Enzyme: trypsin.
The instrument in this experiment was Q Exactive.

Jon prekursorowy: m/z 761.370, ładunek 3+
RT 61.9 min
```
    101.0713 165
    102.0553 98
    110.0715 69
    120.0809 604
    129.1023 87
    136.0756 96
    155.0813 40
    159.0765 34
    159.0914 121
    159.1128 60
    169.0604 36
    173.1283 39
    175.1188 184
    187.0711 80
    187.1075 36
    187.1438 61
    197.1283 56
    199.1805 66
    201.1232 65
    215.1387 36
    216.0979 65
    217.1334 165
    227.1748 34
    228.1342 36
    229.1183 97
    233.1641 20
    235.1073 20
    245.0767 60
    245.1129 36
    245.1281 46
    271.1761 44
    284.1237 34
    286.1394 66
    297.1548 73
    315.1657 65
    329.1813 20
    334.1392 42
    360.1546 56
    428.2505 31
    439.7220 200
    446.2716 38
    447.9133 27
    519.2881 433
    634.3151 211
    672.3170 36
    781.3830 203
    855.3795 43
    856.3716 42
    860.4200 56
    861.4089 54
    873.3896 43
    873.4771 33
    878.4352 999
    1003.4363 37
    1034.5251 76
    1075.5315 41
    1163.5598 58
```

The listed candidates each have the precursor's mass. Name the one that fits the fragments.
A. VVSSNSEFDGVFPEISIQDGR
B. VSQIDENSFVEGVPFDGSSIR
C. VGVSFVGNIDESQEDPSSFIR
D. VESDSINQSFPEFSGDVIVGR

The peptide is VSQIDENSFVEGVPFDGSSIR (B).

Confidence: 99%
Assignments:
ion	m/z
y1	175.1188
y5	519.2881
y6	634.3151
y7	781.3830
y8	878.4352
y8^2	439.7220
y10	1034.5251
y11	1163.5598
b2	187.1075
b3	315.1657
b4	428.2505
b6	672.3170
b8	873.3896
y2-NH3	271.1761
y8-H2O	860.4200
y8-NH3	861.4089
b3-H2O	297.1548
b8-H2O	855.3795
b8-NH3	856.3716
b9-NH3	1003.4363
a2	159.1128
internal EG-CO	159.0765
internal EG-H2O	169.0604
internal SI-CO	173.1283
internal EG	187.0711
internal VP	197.1283
internal SI	201.1232
internal SQ	216.0979
internal PF-CO	217.1334
internal ID	229.1183
internal SF	235.1073
internal DE	245.0767
internal PF	245.1281
internal VEG	286.1394
internal SQI	329.1813
internal PFD	360.1546
imm Q	101.0713
imm E	102.0553
imm F	120.0809